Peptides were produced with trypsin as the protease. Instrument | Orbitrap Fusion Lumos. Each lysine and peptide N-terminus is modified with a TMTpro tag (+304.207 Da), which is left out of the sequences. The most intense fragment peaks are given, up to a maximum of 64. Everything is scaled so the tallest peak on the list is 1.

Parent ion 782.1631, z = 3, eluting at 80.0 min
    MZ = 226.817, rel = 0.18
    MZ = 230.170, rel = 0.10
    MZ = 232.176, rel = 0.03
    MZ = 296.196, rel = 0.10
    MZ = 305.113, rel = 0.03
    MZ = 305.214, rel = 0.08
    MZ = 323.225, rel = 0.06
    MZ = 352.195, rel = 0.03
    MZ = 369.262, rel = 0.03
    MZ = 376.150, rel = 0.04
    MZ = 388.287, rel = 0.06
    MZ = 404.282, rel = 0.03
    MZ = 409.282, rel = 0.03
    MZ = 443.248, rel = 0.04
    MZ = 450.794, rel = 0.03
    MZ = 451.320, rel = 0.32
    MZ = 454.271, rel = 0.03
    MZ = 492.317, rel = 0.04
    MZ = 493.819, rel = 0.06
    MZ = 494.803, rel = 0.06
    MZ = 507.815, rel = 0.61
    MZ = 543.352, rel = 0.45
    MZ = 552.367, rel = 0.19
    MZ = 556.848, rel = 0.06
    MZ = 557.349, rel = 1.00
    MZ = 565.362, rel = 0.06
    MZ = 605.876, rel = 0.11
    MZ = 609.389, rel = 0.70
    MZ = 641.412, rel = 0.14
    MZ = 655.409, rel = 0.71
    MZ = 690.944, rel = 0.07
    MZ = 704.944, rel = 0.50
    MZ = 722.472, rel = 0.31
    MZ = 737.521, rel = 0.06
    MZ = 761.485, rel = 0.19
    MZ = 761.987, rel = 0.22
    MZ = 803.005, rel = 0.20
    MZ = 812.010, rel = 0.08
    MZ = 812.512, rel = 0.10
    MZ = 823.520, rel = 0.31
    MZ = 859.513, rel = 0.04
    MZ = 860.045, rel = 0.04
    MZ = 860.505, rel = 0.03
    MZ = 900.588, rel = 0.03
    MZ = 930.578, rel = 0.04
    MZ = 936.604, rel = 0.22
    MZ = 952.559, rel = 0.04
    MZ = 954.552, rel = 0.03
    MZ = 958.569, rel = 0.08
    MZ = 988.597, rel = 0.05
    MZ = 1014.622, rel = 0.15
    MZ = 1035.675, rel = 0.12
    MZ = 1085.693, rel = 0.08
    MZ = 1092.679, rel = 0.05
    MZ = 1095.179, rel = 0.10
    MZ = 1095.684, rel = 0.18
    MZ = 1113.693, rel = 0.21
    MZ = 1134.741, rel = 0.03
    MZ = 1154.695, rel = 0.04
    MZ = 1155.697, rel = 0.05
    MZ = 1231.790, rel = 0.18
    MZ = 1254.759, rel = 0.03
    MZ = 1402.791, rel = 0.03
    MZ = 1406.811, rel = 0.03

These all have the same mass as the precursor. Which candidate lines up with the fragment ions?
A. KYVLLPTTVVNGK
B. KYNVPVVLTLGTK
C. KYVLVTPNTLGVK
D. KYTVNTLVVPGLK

Answer: B
b and y ion matches: 6 for A, 22 for B, 5 for C and 6 for D.

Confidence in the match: secure
Peak annotations: y3-H2O++ 296.20, whole tag 305.21, b1++ 369.26, PVVL internal 409.28, b2++ 450.79, y1 451.32, b3++ 507.82, y2 552.37, b4++ 557.35, b5++ 605.88, y3 609.39, b6++ 655.41, b7++ 704.94, y4 722.47, b1 737.52, b8++ 761.49, b8++ isotope 761.99, b9-H2O++ 803.01, b9++ 812.01, b9++ isotope 812.51, y5 823.52, b10-NH3++ 860.05, b2 900.59, y6 936.60, b3 1014.62, y7 1035.68, a4 1085.69, b4-H2O 1095.68, b4 1113.69, y8 1134.74, y9 1231.79